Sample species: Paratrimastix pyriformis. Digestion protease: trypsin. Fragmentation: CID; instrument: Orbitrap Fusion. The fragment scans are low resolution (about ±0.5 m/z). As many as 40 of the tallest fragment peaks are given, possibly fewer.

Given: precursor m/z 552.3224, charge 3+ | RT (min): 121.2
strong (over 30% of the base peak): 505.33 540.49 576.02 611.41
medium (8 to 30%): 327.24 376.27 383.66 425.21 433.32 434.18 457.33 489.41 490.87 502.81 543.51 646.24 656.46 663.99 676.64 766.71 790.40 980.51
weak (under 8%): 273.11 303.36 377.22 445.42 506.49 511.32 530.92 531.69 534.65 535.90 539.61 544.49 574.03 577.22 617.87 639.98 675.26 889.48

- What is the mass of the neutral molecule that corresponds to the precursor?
  Applying (m/z − 1.00728) × 3 yields 1653.945 Da.

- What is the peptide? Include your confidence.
  (tmt)-VGAVPLVDVAAMQR, probability 99%

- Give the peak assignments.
  303.36	y2
505.33	y4
675.26	y6
790.40	y7
889.48	y8
445.42	y8^2+
663.99	y13^2+
457.33	b3
327.24	b5^2+
766.71	b6
433.32	b7^2+
980.51	b8
490.87	b8^2+
540.49	b9^2+
576.02	b10^2+
611.41	b11^2+
506.49	y4 13C

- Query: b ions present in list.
  b3, b5, b6, b7, b8, b9, b10 and b11.

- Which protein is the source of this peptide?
  TBC1 domain family member 31 (PAPYR_2351, A0ABQ8UQ72), residues 4357 to 4370.

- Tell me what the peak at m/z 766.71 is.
  m/z 766.71 is b6: the first 6 residues (VGAVPL), charge 1+.

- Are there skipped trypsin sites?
  None were missed.